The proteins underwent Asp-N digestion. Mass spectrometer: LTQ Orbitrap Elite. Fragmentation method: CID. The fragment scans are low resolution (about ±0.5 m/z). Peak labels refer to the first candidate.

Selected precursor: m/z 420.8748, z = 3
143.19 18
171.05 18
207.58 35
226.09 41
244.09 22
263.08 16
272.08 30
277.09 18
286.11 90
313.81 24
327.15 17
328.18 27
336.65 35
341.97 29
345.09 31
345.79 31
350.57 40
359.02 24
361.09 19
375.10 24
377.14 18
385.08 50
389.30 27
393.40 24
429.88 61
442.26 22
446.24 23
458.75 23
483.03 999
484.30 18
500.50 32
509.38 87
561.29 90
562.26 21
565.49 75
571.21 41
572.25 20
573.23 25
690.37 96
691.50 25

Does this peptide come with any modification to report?
No, there is none to report.

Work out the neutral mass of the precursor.
It comes to 1259.603 Da, via (m/z − 1.00728) × 3.

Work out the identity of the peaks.
446.24 -> y3, 561.29 -> y4, 690.37 -> y5, 345.79 -> y5^2, 458.75 -> y7^2, 509.38 -> y8^2, 573.23 -> y9^2, 244.09 -> b2, 345.09 -> b3, 442.26 -> b4, 571.21 -> b5, 286.11 -> b5^2, 226.09 -> b2-H2O, 328.18 -> b3-NH3, 562.26 -> y4+i, 572.25 -> b5+i, 691.50 -> y5+i

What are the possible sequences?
{"DKTPEEDKWL": "99%"}

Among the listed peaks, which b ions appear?
b2, b3, b4 and b5.

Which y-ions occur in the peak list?
y3, y4, y5, y7, y8 and y9.

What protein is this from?
Cytochrome b-c1 complex subunit 10 (qcr10, Q9P7E0), residues 70 to 79.